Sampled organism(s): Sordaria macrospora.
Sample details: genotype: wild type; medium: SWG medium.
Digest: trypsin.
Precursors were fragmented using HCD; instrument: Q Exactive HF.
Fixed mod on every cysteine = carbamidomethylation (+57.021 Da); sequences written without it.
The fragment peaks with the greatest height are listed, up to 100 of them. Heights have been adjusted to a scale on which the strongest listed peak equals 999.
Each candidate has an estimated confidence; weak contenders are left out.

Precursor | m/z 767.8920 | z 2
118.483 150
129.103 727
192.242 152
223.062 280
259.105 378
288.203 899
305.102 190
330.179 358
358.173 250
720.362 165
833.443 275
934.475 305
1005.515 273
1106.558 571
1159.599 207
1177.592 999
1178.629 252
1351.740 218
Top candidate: SGGGVATATITDTDIR
Confidence: 99%
Close rivals: none in contention
Formula: C62H107N19O26
Calculated monoisotopic mass: 1533.7635 Da
Precursor mass error: +3.9 ppm
Intensity explained: 70%
Bonds covered: 8 of 15
Source protein: DNA replication licensing factor MCM3 (SMACR_01848, A0A8S9A313)
Location: 275-290
Neutral mass: 1533.769 Da
Marked peaks:
  259.105 b4
  288.203 y2
  330.179 a5
  358.173 b5
  720.362 y6
  833.443 y7
  934.475 y8
  1005.515 y9
  1106.558 y10
  1159.599 y11-H2O
  1177.592 y11